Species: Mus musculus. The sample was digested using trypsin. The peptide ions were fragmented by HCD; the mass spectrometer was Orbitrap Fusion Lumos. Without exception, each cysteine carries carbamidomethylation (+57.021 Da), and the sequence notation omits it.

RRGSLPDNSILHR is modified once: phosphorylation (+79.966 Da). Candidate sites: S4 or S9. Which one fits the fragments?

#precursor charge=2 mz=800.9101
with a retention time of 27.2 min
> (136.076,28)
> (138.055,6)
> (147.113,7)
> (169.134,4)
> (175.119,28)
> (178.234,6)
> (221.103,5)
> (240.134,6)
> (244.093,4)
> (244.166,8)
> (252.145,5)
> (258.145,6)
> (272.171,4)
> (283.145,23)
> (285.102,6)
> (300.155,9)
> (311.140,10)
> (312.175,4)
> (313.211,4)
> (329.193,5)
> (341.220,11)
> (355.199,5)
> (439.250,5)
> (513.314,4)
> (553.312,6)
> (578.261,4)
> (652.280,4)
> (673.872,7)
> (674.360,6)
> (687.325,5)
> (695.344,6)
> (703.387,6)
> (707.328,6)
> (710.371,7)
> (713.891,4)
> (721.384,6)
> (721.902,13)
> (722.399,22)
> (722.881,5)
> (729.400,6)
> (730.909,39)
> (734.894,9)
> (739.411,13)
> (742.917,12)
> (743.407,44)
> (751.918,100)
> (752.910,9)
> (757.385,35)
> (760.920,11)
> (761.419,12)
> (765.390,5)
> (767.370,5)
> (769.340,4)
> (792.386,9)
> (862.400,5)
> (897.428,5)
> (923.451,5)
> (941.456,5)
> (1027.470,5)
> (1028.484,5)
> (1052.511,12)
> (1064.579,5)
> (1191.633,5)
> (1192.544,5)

S4 carries the modification: RRGS(+79.97)LPDNSILHR. For y6 at 739.411, b7 at 862.400 and y9 at 1064.579, S4 gives a match and placement on S9 gives none.

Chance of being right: 99%
Peak identities:
175.119	y1
312.175	y2
313.211	b2
439.250	b4-H3PO4
673.872	y12-H3PO4++
722.399	y6-NH3
739.411	y6
751.918	precursor-H3PO4++
792.386	precursor-NH3++
862.400	b7
1064.579	y9